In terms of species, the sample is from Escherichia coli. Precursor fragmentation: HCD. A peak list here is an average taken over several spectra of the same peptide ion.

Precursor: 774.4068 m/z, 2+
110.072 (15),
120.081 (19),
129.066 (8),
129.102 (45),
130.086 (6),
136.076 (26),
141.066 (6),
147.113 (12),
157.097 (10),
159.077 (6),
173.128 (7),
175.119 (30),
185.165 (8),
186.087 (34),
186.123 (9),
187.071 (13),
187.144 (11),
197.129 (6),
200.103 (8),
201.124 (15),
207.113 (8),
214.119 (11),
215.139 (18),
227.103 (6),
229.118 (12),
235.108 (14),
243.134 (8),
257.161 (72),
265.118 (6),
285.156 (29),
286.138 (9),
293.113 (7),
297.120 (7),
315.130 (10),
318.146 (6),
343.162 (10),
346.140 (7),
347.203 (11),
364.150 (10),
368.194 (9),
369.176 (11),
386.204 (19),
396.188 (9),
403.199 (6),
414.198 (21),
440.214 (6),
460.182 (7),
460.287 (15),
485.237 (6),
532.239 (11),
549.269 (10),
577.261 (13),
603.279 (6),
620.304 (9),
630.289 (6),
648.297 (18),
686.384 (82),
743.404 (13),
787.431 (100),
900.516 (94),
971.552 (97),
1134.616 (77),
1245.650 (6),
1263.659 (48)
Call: AGGVEYAITPEIATR (high, 99%)
Modifications: none
Elemental formula: C68H110N18O23
Calculated mass: 1546.7991 Da
Bonds covered: 11 of 14
Protein: Outer membrane protein A (ompA, P0A910)
Position in protein: 145-159
Protein's organism: Escherichia coli
Peaks accounted for:
| m/z | ion |
|---|---|
| 129.066 | b2+ |
| 129.102 | int. GV-CO |
| 136.076 | Y immonium |
| 157.097 | int. GV |
| 175.119 | y1+ |
| 186.087 | b3+ |
| 187.144 | int. IT-CO |
| 197.129 | int. IT-H2O |
| 201.124 | int. VE-CO |
| 207.113 | int. YA-CO |
| 214.119 | int. GGV |
| 215.139 | int. IT |
| 227.103 | int. PE |
| 229.118 | int. VE |
| 235.108 | int. YA |
| 243.134 | int. EI |
| 257.161 | a4+ |
| 265.118 | int. EY-CO |
| 285.156 | b4+ |
| 286.138 | int. GVE |
| 293.113 | int. EY |
| 343.162 | int. GGVE |
| 346.140 | int. EYA-H2O |
| 347.203 | y3+ |
| 364.150 | int. EYA |
| 386.204 | a5+ |
| 396.188 | b5-H2O+ |
| 414.198 | b5+ |
| 460.287 | y4+ |
| 549.269 | a6+ |
| 577.261 | b6+ |
| 620.304 | a7+ |
| 630.289 | b7-H2O+ |
| 648.297 | b7+ |
| 686.384 | y6+ |
| 787.431 | y7+ |
| 900.516 | y8+ |
| 971.552 | y9+ |
| 1134.616 | y10+ |
| 1245.650 | y11-H2O+ |
| 1263.659 | y11+ |